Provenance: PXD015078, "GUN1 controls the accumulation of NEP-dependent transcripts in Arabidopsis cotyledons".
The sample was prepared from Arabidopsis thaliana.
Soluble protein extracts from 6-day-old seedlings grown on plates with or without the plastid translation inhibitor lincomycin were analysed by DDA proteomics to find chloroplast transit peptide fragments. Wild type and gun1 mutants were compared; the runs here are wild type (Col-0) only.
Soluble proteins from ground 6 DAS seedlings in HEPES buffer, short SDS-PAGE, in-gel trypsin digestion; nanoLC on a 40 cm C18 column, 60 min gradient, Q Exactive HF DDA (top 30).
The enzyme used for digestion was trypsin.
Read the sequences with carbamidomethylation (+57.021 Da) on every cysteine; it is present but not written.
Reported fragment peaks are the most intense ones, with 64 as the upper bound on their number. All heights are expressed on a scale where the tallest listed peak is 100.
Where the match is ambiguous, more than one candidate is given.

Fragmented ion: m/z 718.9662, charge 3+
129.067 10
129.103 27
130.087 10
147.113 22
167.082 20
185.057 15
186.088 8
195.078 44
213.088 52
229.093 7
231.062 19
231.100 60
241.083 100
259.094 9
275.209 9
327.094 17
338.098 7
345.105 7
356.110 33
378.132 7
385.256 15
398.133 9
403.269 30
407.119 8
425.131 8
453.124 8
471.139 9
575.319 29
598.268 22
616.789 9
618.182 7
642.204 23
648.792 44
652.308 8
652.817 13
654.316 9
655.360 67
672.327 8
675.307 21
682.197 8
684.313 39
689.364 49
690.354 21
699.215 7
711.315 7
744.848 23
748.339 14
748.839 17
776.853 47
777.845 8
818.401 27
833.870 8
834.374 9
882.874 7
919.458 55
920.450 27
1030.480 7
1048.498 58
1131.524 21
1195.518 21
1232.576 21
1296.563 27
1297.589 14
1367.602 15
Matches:
* EEDDNGGAATM(ox)ETENGDQKK (confident)
Theoretical neutral mass: 2153.8655 Da
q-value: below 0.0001
Residues whose order the peaks leave open: G7-A8, G16-D17
Marked peaks: 129.067 -> int GA, 129.103 -> y(1)-H2O, 130.087 -> y(1)-NH3, 147.113 -> y(1), 186.088 -> int GGA, 229.093 -> int NGG, 231.062 -> int DD, 231.100 -> a(2), 241.083 -> b(2)-H2O, 259.094 -> b(2), 275.209 -> y(2), 345.105 -> int DDN, 356.110 -> b(3)-H2O, 378.132 -> int TM(ox)E, 385.256 -> y(3)-H2O, 403.269 -> y(3), 471.139 -> b(4)-H2O, 575.319 -> y(5), 598.268 -> y(10)^2, 616.789 -> y(11)-CH4SO^2, 642.204 -> b(6)-H2O, 648.792 -> y(11)^2, 652.308 -> y(12)-CH4SO^2, 672.327 -> y(6)-NH3, 675.307 -> y(12)-H2O^2, 684.313 -> y(12)^2, 689.364 -> y(6), 699.215 -> b(7)-H2O, 711.315 -> y(13)-NH3^2, 744.848 -> y(15)-CH4SO^2, 748.339 -> y(14)^2, 748.839 -> y(14)^2+i, 776.853 -> y(15)^2, 818.401 -> y(7), 833.870 -> y(16)^2, 834.374 -> y(16)^2+i, 882.874 -> y(17)-NH3^2, 919.458 -> y(8), 1030.480 -> y(9)-H2O, 1048.498 -> y(9), 1131.524 -> y(10)-CH4SO, 1195.518 -> y(10), 1232.576 -> y(11)-CH4SO, 1296.563 -> y(11), 1367.602 -> y(12)